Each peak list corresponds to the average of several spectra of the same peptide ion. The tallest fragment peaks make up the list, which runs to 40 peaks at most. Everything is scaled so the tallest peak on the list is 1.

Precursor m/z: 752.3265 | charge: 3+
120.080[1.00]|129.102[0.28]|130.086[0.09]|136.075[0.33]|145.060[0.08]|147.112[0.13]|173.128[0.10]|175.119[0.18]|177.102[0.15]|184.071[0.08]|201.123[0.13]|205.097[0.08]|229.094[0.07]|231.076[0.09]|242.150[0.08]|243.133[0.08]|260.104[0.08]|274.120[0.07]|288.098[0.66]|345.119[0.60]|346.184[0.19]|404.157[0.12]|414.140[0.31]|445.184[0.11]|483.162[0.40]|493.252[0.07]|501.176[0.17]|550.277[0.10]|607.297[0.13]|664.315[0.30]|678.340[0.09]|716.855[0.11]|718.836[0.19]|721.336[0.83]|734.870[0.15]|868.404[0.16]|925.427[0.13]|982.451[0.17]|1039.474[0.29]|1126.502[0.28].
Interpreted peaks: immonium F (120.080) | y9 (721.336) | y8 (664.315) | y13 (1039.474) | y14 (1126.502) | y4 (346.184) | y1 (175.119) | y12 (982.451) | y10 (868.404) | a2 (177.102) | y7 (607.297) | y11 (925.427) | b6-H2O (445.184) | y6 (550.277) | b2 (205.097) | GS internal (145.060) | y5 (493.252) | GGGG internal (229.094)
First choice: GFGGGSGFGGGSGFSGGGFGGGGFGGGR
Estimated confidence: probable
Modified residues: none
Monoisotopic mass: 2253.9576 Da
Explained intensity: 50%
Backbone bonds with an ion: 13 of 27
Order not shown by the fragments: G1-F2, G3-F14

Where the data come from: Sample from Homo sapiens. The fragmentation method was HCD.